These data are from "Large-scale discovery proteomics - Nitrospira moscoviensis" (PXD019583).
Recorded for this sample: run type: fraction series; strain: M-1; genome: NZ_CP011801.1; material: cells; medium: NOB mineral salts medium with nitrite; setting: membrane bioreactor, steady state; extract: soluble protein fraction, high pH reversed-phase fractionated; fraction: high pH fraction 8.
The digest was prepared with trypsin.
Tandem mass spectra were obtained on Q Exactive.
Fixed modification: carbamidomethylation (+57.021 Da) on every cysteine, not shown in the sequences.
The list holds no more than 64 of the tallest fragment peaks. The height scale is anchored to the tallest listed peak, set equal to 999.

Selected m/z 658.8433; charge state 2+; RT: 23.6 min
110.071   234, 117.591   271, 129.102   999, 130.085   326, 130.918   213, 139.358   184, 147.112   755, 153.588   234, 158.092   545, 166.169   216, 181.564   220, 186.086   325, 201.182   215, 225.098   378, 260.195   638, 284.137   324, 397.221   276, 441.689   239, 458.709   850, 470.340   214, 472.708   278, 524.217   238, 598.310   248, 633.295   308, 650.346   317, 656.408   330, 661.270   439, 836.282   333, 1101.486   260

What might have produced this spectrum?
{"NASHNHPWLLK": "high, 99%"}

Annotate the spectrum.
y_1-H2O 129.102
y_1 147.112
y_2 260.195
a_2 158.092
b_6 661.270
int. SH 225.098
y_5 656.408
y_1-NH3 130.085
b_2 186.086
int. PW 284.137
b_8 2+ 472.708
int. PWL 397.221
b_5 524.217
imm(H) 110.071